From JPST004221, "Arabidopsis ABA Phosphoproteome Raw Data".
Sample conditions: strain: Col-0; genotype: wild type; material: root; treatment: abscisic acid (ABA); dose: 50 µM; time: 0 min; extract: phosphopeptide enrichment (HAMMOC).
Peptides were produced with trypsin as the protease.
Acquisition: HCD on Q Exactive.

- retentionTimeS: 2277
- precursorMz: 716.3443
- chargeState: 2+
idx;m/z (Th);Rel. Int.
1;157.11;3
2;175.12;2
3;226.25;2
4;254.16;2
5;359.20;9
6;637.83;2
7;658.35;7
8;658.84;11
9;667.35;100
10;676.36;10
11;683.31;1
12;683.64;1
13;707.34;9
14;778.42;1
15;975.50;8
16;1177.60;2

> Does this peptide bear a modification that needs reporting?
Yes, as follows: phosphorylation on S8.

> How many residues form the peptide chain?
Length: 11 residues.

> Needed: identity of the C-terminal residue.
R, arginine.

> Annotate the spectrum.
{"175.12": "y1", "359.20": "y3", "254.16": "b2", "778.42": "b6", "157.11": "y1-H2O", "1177.60": "y10-H3PO4", "975.50": "b8-H3PO4", "667.35": "precursor-H3PO4 2+", "707.34": "precursor-H2O 2+"}

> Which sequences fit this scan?
RPVYYVQS(+79.97)PSR, 99%

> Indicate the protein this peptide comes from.
Late embryogenesis abundant protein LEA-2 subgroup domain-containing protein (C24_LOCUS3711, A0A5S9WPI9), residues 23 to 33 (not unique: other genes encoding it, 2).

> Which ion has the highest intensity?
m/z 667.35 is identified as precursor-H3PO4 2+, representing the whole peptide after loss of phosphoric acid.

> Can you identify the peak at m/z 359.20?
m/z 359.20 is identified as y3, representing the last 3 residues (PSR), charge 1+.